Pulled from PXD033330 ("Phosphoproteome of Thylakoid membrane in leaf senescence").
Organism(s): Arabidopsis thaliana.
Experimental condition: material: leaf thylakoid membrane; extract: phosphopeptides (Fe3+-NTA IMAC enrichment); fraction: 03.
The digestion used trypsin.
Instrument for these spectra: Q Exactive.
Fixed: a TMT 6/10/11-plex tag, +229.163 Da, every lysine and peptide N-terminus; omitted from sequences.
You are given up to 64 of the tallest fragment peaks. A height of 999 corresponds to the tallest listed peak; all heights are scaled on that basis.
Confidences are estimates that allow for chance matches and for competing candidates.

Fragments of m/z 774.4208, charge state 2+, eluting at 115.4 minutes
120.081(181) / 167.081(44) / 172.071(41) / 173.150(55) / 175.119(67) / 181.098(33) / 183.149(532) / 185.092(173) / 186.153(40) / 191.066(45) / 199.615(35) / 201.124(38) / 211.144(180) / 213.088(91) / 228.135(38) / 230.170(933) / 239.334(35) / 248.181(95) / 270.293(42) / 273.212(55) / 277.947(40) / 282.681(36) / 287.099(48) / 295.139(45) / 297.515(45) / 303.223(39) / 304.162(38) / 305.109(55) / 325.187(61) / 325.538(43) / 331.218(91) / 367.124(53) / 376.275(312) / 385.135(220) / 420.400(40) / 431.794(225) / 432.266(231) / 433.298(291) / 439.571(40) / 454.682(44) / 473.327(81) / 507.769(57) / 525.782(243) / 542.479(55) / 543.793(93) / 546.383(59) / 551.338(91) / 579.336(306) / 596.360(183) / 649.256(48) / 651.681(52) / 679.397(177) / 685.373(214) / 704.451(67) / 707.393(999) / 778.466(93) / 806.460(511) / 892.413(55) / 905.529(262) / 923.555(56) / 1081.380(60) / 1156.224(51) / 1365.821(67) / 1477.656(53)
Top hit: TTFQVVQPINGD [99%]
Calculated monoisotopic mass: 1546.8194 Da | Intensity explained: 47% | Backbone bonds with an ion: 8 of 11 | From protein: Photosystem I reaction center subunit XI, chloroplastic (PSAL, Q9SUI4) | Location: 57-68 | Observed mass: 1546.827 Da | Termini: one end was not made by the enzyme | Order not shown by the fragments: Q7-I9, G11-D12
Labelled peaks: y2 = 191.066 | y3 = 305.109 | b1 = 331.218 | b2 = 432.266 | b3 = 579.336 | b4 = 707.393 | b5 = 806.460 | b6 = 905.529 | y3-18 = 287.099 | a1 = 303.223 | a3 = 551.338 | a4 = 679.397 | a5 = 778.466 | internal VQP = 325.187 | F immonium = 120.081 | intact tag = 230.170